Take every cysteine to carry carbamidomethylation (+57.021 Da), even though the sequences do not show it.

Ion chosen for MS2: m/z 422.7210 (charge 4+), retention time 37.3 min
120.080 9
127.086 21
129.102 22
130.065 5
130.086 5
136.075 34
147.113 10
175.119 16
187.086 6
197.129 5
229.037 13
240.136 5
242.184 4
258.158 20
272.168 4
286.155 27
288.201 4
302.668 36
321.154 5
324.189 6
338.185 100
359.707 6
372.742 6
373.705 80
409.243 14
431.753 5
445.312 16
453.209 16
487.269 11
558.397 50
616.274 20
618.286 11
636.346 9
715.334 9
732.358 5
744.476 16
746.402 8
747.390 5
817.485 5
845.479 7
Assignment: RVPHNAAVQVYDYR (0.99)
PTMs: none
Molecular formula: C75H114N24O21
Monoisotopic mass: 1686.8590 Da
Precursor error: -2.4 ppm
Matched intensity: 54%
Organism: Homo sapiens
Neutral mass: 1686.855 Da
Order not fixed by the main ion series: R1-N5
Marked peaks: 120.080 b2-NH3^2+ | 136.075 imm Y | 175.119 y1 | 197.129 int VP | 302.668 b5^2+ | 321.154 y2-NH3 | 338.185 y2 | 373.705 b7^2+ | 453.209 y3 | 487.269 b9^2+ | 616.274 y4 | 715.334 y5 | 746.402 b7 | 845.479 b8

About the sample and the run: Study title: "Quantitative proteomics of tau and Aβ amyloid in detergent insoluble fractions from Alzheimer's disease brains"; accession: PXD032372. The sample was taken from Homo sapiens. Experimental condition: material: frontal cortex; clinical group: Alzheimer's disease. The peptides come from proteins digested with trypsin. Instrument and fragmentation method: Orbitrap Eclipse, HCD.